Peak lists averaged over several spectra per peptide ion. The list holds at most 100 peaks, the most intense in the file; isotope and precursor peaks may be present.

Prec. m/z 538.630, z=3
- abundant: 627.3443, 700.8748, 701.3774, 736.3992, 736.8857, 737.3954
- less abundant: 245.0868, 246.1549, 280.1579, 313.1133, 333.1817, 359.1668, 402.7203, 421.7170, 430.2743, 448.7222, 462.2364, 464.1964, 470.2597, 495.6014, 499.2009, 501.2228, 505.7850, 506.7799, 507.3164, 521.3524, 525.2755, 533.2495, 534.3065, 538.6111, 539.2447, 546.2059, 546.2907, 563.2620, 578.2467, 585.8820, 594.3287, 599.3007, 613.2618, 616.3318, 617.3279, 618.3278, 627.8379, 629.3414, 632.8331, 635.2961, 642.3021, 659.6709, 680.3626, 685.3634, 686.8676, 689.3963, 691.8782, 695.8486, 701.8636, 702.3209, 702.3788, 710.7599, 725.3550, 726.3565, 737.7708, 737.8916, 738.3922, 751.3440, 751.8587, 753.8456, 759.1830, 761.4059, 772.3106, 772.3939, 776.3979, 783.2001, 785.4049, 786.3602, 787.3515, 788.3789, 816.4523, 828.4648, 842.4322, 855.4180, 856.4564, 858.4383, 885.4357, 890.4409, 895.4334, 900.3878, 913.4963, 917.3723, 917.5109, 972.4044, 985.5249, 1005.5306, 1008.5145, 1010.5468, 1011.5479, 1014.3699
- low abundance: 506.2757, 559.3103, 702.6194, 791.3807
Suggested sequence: AAAFSRPPSLGEALAR
Confidence in the match: secure, 99%
Not ruled out: none
Mods: none; Chemical formula: C71H116N22O21; Calculated mass: 1612.8685 Da; Bond coverage: 11 of 15
Peak assignments: 736.3992 y14^2; 701.3774 b7; 700.8748 y13^2; 627.3443 y12^2; 627.8379 y12^2 isotope; 505.7850 y10^2; 702.3788 b7 isotope; 616.3318 y6; 691.8782 y13-H2O^2; 1010.5468 y10; 462.2364 internal-AFSR; 448.7222 y9-NH3^2; 885.4357 b9; 618.3278 y12-H2O^2; 1011.5479 y10 isotope; 599.3007 y6-NH3; 246.1549 y2; 617.3279 y6 isotope; 430.2743 y4; 280.1579 y5^2; 816.4523 y8; 913.4963 y9; 559.3103 y5

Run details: Organism of origin: Zea mays. Fragment ions were generated by CID.